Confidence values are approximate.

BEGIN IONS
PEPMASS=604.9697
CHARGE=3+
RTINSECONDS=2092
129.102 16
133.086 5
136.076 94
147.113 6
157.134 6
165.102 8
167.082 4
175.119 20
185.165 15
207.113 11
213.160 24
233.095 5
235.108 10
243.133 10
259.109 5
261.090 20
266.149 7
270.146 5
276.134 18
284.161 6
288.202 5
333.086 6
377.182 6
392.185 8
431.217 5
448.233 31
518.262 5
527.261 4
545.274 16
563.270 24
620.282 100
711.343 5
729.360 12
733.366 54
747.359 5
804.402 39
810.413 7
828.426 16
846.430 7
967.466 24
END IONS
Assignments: 175.119 is y1; 288.202 is y2; 448.233 is y3; 620.282 is y5; 733.366 is y6; 804.402 is y7; 967.466 is y8; 276.134 is b2; 377.182 is b3; 846.430 is b8; 259.109 is b2-NH3; 545.274 is b5-H2O; 729.360 is b7-H2O; 828.426 is b8-H2O; 207.113 is int YA-CO; 235.108 is int YA; 266.149 is int SVP-H2O; 284.161 is int SVP; 333.086 is int GDC[+57.0215]; 518.262 is int PSVYA; 136.076 is Imm-Y
Candidate: FQTSVPSVYAIGDC[+57.0215]IR
Certainty: 99%
Runners-up: -
Theoretical neutral mass: 1811.8876 Da | Mass error: -0.2 ppm | Share of listed intensity explained: 73% | Order not shown by the fragments: F1-Q2, S4-V8, G12-D13

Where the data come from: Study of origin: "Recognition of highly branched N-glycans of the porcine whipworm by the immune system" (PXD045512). The sample was sourced from Trichuris suis. Enzymatic digestion was performed using trypsin. Spectra were acquired on Q Exactive.